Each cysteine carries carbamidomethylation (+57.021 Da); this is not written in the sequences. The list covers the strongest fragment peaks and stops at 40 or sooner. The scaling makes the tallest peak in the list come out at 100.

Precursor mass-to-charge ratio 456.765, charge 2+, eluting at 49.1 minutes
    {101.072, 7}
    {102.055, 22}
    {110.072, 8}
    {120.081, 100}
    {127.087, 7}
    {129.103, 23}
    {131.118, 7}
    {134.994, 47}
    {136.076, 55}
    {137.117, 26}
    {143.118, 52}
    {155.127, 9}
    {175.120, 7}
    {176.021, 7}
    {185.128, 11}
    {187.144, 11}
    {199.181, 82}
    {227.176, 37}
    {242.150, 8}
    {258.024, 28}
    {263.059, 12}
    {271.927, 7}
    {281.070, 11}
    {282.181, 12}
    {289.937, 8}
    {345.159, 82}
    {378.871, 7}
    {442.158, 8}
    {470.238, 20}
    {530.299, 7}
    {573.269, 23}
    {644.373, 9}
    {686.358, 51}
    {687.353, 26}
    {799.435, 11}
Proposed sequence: LLLLDCR(+10.01) (near certain)
Chemical formula: C33[13C]6H71N7[15N]4O11S
Explained intensity: 35%
Cleavages seen: 5 of 6
Neutral mass: 911.515 Da
Annotated peaks: 185.128 -> y1 | 199.181 -> a2 | 227.176 -> b2 | 345.159 -> y2 | 573.269 -> y4 | 686.358 -> y5 | 799.435 -> y6

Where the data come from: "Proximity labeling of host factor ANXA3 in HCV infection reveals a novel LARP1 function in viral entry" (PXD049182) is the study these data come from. SILAC-labeled Huh7.5 cells, biotin labeling, streptavidin pull-down of mixed light/heavy lysates, SDS-PAGE and in-gel trypsin digestion; nanoAcquity C18 60 min gradient, Q Exactive DDA top15 HCD. Sample conditions: organism: Homo sapiens; hepatitis C virus; strain: Huh7.5; material: cell lysate streptavidin pull-down; extract: biotinylated proteins, streptavidin enrichment, in-gel trypsin digest. Digest: trypsin. Fragmentation by HCD; spectra measured on Q Exactive.